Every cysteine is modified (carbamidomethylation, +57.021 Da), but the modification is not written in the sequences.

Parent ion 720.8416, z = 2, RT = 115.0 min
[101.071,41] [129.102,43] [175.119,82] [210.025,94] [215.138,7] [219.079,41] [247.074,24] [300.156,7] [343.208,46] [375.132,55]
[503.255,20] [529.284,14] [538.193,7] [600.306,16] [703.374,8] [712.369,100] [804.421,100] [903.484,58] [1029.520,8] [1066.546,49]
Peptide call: DMQYVTTVAEQR 0.99
PTMs: none
Chemical formula: C60H97N17O22S
Theoretical neutral mass: 1439.6715 Da
Explained intensity: 60%
Cleavages seen: 7 of 11
Protein match: Beta-lactamase domain protein, putative hydrolase (PP_0052, Q88RS7)
Location: 220-231
Taxon: Pseudomonas putida
Precursor neutral mass: 1439.669 Da
Peak identities:
| m/z | ion |
|---|---|
| 101.071 | imm(Q) |
| 175.119 | y1 |
| 219.079 | a2 |
| 247.074 | b2 |
| 300.156 | internal VAE |
| 375.132 | b3 |
| 503.255 | y4 |
| 538.193 | b4 |
| 703.374 | y6 |
| 804.421 | y7 |
| 903.484 | y8 |
| 1066.546 | y9 |

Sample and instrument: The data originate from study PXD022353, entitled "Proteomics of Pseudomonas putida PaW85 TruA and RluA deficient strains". This one is from Pseudomonas putida KT2440. Sample details: strain: PaW85 (KT2440 isogenic); material: whole cells; genotype: wild type; medium: M9 glucose + casamino acids; time: mid-log phase. The proteins had been digested by trypsin. The instrument was LTQ Orbitrap XL.